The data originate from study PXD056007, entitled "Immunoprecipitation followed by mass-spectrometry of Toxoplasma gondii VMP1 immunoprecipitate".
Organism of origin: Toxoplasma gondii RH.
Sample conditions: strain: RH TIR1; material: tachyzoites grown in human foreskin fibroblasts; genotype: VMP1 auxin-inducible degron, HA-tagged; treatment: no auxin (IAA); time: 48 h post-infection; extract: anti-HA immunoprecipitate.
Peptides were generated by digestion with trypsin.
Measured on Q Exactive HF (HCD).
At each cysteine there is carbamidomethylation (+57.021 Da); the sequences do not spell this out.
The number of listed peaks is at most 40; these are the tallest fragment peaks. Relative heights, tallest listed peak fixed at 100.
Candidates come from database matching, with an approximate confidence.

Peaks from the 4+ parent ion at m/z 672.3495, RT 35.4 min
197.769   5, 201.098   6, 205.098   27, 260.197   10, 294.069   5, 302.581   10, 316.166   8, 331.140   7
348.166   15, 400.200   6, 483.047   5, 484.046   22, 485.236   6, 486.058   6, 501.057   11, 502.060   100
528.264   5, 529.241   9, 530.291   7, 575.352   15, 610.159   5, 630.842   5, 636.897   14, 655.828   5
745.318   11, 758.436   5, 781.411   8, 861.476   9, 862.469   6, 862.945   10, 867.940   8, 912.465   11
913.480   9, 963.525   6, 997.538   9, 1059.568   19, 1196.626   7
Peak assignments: 260.197: y2 +LK, 575.352: y5 +PFA, 861.476: y8 +TGQ, 1059.568: y10 +PT, 530.291: y10^2+, 1196.626: y11 +H, 781.411: y14^2+ +HVE, 912.465: y16^2+ +VY, 997.538: y18^2+ +GL, 205.098: b2 +GF, 862.945: b17^2+, 528.264: b7-H2O, 316.166: internal PFA, 485.236: internal PTTGQ, 529.241: internal YHVE
Likeliest peptide: GFLGGGGFGLVYHVEHPTTGQPFALK [fairly high]
Matched intensity: 37%
Cleavages seen: 10 of 25